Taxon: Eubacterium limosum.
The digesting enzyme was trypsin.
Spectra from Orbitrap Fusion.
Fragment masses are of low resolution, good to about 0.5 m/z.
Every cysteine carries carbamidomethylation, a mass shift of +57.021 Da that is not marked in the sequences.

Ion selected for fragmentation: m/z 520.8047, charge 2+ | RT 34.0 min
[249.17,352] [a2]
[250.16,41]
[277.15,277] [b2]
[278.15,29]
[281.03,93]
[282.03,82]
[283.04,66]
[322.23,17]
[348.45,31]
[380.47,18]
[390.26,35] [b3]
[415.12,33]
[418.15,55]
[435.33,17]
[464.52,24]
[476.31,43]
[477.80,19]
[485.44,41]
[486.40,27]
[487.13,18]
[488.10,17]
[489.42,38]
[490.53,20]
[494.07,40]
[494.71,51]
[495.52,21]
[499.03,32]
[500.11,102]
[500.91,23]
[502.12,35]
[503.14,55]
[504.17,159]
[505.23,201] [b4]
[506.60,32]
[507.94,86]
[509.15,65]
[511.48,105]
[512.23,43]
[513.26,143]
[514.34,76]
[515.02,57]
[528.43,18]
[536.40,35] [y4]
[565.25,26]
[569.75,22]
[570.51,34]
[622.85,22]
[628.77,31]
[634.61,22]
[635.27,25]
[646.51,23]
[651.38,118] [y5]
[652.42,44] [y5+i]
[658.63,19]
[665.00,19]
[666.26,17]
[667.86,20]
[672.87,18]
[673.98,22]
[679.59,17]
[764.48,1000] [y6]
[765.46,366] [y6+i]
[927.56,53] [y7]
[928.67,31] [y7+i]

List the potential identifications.
LYLDYLLK [0.99]